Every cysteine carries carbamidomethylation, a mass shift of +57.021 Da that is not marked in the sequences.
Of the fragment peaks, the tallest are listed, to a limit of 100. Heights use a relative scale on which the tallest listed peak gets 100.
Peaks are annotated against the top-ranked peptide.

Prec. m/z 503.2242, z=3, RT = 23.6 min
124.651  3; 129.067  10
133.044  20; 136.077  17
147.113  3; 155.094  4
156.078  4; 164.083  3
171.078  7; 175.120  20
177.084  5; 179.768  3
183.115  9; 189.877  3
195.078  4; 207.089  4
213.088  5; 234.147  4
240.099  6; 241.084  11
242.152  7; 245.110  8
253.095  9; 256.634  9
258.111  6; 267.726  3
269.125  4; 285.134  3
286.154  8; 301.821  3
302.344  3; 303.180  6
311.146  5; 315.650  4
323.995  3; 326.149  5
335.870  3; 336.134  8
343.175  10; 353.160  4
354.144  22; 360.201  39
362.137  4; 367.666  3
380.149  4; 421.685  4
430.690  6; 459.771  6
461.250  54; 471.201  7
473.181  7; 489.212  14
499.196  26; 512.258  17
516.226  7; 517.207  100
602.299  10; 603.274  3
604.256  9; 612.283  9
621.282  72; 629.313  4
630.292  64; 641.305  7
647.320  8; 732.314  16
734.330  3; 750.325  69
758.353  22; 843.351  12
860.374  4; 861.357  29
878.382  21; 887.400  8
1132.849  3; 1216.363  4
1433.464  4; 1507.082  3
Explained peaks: {"immonium C(cam)": 133.044, "immonium Y": 136.077, "y1": 175.120, "int QE-H2O": 240.099, "int LQ": 242.152, "b2": 253.095, "int QE": 258.111, "y2-NH3": 286.154, "y2": 303.180, "y5 2+": 311.146, "b5 2+": 315.650, "a3": 326.149, "b3-H2O": 336.134, "y3-NH3": 343.175, "b3": 354.144, "y3": 360.201, "int N[Deamidated]TY-H2O": 362.137, "int N[Deamidated]TY": 380.149, "y7-H2O 2+": 430.690, "y4": 461.250, "a4": 489.212, "b4-H2O": 499.196, "b4": 517.207, "a5": 602.299, "y5-H2O": 603.274, "y5-NH3": 604.256, "b5-H2O": 612.283, "y5": 621.282, "b5": 630.292, "y6-H2O": 732.314, "y6": 750.325, "b6": 758.353, "y7-H2O": 860.374, "y7-NH3": 861.357, "y7": 878.382, "b7": 887.400}
Best candidate: HN[Deamidated]TYLQECTGQR
Est. probability: 0.98
Also possible: none found
Mods: deamidation on N2
Formula: C61H94N20O23S
Precursor neutral mass: 1506.651 Da

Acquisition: The digesting enzyme was trypsin. Peptides were fragmented with HCD and the spectra were recorded on Orbitrap Exploris 480.